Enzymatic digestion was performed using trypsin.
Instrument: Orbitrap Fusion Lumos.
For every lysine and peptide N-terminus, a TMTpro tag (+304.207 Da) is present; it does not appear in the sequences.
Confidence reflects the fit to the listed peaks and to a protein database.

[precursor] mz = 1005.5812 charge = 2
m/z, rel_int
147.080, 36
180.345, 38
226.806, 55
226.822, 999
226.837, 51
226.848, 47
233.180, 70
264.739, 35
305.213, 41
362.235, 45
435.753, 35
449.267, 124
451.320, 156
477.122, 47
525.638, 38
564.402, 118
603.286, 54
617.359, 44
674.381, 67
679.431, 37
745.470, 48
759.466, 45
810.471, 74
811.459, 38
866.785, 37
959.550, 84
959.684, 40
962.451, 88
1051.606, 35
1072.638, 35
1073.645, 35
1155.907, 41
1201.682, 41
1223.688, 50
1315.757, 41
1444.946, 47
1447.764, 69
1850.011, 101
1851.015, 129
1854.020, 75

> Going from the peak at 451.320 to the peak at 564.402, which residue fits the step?
The observed gap, 113.082, agrees with the residue mass of leucine or isoleucine (L/I), 113.084.

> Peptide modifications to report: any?
Nope.

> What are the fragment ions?
y1 at 451.32, y2 at 564.40, y3 at 679.43, y4 at 810.47, y6 at 1051.61, y8 at 1223.69, b1 at 362.24, b2 at 449.27, b4 at 617.36, b5 at 674.38, b8 at 959.55, b9 at 1072.64, intact tag at 305.21, b9 13C at 1073.65

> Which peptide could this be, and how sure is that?
GSPAGITALQMDIK
Chance of being right: 99%
Next best: none